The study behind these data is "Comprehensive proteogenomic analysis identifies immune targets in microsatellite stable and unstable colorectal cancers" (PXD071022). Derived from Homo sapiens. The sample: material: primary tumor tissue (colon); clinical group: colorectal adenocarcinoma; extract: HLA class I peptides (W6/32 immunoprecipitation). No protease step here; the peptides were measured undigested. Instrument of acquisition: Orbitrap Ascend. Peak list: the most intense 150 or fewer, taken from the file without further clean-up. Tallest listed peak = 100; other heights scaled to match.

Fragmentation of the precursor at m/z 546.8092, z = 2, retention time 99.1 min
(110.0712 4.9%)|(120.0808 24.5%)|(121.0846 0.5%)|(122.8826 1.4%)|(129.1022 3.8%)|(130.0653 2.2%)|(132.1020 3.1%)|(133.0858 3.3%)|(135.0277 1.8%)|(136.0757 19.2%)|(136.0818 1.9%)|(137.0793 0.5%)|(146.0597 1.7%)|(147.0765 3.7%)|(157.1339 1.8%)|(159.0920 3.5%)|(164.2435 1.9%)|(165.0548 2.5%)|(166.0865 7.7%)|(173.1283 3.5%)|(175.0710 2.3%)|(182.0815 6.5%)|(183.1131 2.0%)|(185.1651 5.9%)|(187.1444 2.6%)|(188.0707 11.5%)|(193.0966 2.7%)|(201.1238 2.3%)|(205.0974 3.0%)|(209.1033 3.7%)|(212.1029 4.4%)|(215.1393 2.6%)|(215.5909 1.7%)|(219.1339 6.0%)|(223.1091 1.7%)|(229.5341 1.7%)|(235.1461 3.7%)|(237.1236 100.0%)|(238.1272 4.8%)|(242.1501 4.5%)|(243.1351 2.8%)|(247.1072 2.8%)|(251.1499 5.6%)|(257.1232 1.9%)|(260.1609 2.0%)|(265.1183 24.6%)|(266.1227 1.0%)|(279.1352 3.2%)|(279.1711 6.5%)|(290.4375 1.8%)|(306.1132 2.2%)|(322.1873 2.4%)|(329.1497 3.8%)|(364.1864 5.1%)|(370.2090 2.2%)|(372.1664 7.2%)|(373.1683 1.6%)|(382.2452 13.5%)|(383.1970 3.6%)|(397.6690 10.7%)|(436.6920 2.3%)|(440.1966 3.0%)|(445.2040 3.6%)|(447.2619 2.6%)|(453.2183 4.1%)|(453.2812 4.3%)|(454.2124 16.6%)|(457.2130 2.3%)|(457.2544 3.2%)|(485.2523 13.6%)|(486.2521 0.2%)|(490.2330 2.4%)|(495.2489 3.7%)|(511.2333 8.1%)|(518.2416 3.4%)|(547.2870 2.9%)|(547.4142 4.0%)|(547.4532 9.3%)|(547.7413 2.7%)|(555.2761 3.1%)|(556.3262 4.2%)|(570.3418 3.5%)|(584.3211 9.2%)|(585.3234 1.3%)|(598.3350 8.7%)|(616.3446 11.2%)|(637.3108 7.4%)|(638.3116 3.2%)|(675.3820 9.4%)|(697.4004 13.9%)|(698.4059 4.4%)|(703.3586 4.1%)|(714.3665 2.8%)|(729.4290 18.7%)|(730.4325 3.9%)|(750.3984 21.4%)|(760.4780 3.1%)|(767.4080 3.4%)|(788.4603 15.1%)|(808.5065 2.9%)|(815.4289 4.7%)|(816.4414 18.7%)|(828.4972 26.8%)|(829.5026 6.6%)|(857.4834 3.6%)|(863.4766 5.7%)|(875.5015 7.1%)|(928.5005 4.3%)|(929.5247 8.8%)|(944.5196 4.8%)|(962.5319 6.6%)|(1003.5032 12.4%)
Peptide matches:
- TYVIYAHLL | 99%
Mods: none | Formula: C54H81N11O13 | Mass error: +2.1 ppm | Matched intensity: 38% | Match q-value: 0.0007 | From protein: Probable E3 ubiquitin-protein ligase HECTD2 (HECTD2, Q5U5R9) | Residues: 246-254
Peak identities: 237.1236 is a_2 | 828.4972 is y_7 | 265.1183 is b_2 | 136.0757 is imm. Y | 729.4290 is y_6 | 485.2523 is IYAH internal | 382.2452 is y_3 | 616.3446 is y_5 | 372.1664 is YAH internal | 829.5026 is y_7 iso1 | 364.1864 is b_3 | 110.0712 is imm. H | 238.1272 is a_2 iso1 | 453.2812 is y_4 | 730.4325 is y_6 iso1 | 132.1020 is y_1 | 247.1072 is b_2-H2O | 447.2619 is VIYA internal | 322.1873 is AHL internal | 373.1683 is YAH internal iso1 | 266.1227 is b_2 iso1 | 137.0793 is imm. Y iso1 | 486.2521 is IYAH internal iso1